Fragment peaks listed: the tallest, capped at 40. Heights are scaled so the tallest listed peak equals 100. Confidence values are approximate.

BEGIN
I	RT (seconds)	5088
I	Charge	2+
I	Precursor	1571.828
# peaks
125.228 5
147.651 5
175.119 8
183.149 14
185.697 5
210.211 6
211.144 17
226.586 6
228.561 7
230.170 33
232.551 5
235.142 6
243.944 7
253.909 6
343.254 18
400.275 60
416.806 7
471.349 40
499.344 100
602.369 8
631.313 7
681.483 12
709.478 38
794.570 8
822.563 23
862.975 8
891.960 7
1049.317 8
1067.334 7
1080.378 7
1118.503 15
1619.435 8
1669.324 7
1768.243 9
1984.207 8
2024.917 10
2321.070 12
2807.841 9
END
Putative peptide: [TMT6plex]-LGVPLLPLSPSVYTGTAEGTAEEQAQER
Match probability: 0.90
Other contenders: none in contention
Modified residues: a TMT 6/10/11-plex tag on the N-terminus; Formula: C135[13C]4H225N34[15N]O47; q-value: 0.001; Protein: AMP-dependent synthetase/ligase domain-containing protein (U3KP64); Residues whose order the peaks leave open: P4-L5, P7-E18, G19-E23, Q24-E27
Peak identities: y1 = 175.119, y5 = 631.313, y10 = 1118.503, y22 = 2321.070, b1 = 343.254, b2 = 400.275, b3 = 499.344, b5 = 709.478, b6 = 822.563, a3 = 471.349, a5 = 681.483, a6 = 794.570, internal PL-CO = 183.149, internal PL = 211.144, whole tag = 230.170

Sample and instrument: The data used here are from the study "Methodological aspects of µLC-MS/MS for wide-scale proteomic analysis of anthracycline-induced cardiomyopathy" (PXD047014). The sample material stems from Oryctolagus cuniculus. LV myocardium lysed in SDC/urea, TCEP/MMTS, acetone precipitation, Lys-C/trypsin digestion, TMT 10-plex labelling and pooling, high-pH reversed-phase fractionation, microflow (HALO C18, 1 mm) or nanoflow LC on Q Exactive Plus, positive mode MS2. The protease here was trypsin. The fragmentation method was HCD.